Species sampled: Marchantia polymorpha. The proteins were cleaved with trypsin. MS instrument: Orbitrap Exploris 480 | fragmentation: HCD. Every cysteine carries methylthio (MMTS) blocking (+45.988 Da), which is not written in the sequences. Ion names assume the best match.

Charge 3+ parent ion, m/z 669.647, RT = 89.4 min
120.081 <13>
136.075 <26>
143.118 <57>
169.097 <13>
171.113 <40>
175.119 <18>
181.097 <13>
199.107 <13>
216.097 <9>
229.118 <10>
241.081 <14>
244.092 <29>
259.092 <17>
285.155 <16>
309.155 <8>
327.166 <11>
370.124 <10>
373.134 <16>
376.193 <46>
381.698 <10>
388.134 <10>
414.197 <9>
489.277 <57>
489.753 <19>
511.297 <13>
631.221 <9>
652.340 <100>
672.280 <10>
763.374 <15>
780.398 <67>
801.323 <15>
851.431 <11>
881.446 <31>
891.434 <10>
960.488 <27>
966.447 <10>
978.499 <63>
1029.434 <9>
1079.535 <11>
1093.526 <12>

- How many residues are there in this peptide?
  17 residues in total.

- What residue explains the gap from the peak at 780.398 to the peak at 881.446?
  The gap comes to 101.048. The residue that fits is threonine (T), residue mass 101.048.

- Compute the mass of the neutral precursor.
  The calculation (m/z − 1.00728) × 3 returns 2005.919 Da.

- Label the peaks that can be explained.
  y1 (175.12), y3 (376.19), y4 (489.28), y5 (652.34), y6 (780.40), y7 (881.45), y8 (978.50), y8^2 (489.75), y9 (1093.53), b2 (171.11), b3 (285.16), b4 (414.20), b6 (672.28), b7 (801.32), b9 (1029.43), y6-NH3 (763.37), y6-H2O^2 (381.70), y8-H2O (960.49), a2 (143.12), internal PT-H2O (181.10), internal PT (199.11), internal NE-CO (216.10), internal LD (229.12), internal EE-H2O (241.08), internal NE (244.09), internal EE (259.09), internal PTQ-H2O (309.16), internal PTQ (327.17), internal EEE-H2O (370.12), internal NEE (373.13), internal EEE (388.13), imm(Y) (136.08)

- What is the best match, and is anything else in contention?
  1) AVNEEEELDPTQYLSNR, confident